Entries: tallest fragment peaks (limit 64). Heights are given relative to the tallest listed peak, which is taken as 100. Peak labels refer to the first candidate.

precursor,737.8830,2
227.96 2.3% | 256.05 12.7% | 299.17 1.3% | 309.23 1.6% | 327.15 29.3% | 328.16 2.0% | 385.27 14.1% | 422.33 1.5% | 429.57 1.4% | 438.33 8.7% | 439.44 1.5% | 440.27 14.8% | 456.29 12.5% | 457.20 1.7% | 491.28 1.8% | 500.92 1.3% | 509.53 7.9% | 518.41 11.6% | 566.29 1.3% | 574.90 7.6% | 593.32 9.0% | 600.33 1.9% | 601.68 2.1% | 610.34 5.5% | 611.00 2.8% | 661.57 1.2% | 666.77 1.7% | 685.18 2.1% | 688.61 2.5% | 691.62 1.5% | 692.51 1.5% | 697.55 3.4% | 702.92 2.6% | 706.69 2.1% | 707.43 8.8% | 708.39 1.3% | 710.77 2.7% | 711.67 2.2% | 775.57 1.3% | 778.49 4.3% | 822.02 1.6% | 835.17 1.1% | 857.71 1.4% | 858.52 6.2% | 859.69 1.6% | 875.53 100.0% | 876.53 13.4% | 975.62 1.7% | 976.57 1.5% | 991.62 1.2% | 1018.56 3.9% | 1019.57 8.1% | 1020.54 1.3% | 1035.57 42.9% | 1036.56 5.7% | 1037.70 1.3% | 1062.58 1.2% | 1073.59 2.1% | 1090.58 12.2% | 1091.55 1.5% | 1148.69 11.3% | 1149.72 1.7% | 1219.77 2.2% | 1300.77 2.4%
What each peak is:
875.53 y8
1035.57 y9
327.15 b3
440.27 b4
385.27 y3
876.53 y8 iso1
256.05 b2
456.29 y4
1090.58 b10
518.41 y9 2+
1148.69 y10
593.32 y5
707.43 y6
438.33 y4-H2O or y8 2+
1019.57 b9
574.90 y10 2+
858.52 y8-NH3
1036.56 y9 iso1
610.34 y11 2+
778.49 y7
1018.56 y9-NH3
697.55 b6
1300.77 b12
1219.77 y11
1073.59 b10-NH3
457.20 y4 iso1
1149.72 y10 iso1
859.69 y8-NH3 iso1
1091.55 b10 iso1
708.39 y6 iso1
1020.54 b9 iso1
Assignment: [Formyl]-NLALC[Carbamidomethyl]PANHAPLR - 90%
Chemical formula: C63H103N21O18S
Precursor error: +0.3 ppm
Matched intensity: 85%
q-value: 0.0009
Protein: Catenin beta-1 (Ctnnb1, Q9WU82)
Precursor neutral mass: 1473.751 Da

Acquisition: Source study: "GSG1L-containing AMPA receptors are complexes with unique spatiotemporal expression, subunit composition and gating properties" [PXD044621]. Organism of origin: Rattus norvegicus. Sample conditions: material: brain membranes; extract: affinity purified protein complexes, in-gel tryptic digest. Digestion protease: trypsin. The mass spectrometer was LTQ Orbitrap Elite. The fragment scans are low resolution (about ±0.5 m/z).